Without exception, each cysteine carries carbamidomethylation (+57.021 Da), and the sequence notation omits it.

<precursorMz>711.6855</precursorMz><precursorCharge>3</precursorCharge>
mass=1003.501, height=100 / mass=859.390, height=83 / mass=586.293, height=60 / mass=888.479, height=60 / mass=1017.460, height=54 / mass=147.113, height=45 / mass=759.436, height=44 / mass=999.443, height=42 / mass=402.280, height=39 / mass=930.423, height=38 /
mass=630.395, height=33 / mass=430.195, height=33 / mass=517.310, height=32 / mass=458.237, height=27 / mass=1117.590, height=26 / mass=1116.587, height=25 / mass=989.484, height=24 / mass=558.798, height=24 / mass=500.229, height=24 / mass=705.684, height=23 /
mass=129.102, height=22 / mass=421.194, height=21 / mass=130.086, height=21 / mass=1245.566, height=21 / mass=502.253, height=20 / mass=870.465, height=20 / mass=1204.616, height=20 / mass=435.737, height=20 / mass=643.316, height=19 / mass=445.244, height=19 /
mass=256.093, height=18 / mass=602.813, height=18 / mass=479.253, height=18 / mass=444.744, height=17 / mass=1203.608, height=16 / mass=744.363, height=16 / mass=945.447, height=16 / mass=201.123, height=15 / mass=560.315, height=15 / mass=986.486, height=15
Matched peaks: 147.113 is y1 +K, 402.280 is y3 +RV, 517.310 is y4 +D, 630.395 is y5 +L, 759.436 is y6 +E, 888.479 is y7 +E, 444.744 is y7 2+, 1003.501 is y8 +D, 502.253 is y8 2+, 1116.587 is y9 +L, 558.798 is y9 2+, 1203.608 is y10 +S, 945.447 is y17 2+, 458.237 is b4, 586.293 is b5 +Q, 643.316 is b6 +G, 744.363 is b7 +T, 859.390 is b8 +D, 430.195 is b8 2+, 930.423 is b9 +A, 1017.460 is b10 +S, 1245.566 is b12 +LD, 129.102 is y1-H2O, 130.086 is y1-NH3, 870.465 is y7-H2O, 435.737 is y7-H2O 2+, 986.486 is y8-NH3, 421.194 is b8-H2O 2+, 999.443 is b10-H2O, 500.229 is b10-H2O 2+, 705.684 is parent-H2O 3+, 201.123 is int. SL, 445.244 is y7 2+ isotope, 1117.590 is y9 isotope, 1204.616 is y10 isotope
Proposed peptides:
1. SRDVQGTDASLDEELDRVK (prob. 0.99)
Monoisotopic mass: 2132.0346 Da; Explained intensity: 92%; Source protein: Stomatin-like protein 2, mitochondrial (STOML2, Q9UJZ1); Residues: 336-354; Neutral mass: 2132.035 Da

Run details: The sample analysed here came from Homo sapiens. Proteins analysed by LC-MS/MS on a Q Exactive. Sample details: method: Q Exactive, LC-MS/MS. How were the ions fragmented? By HCD.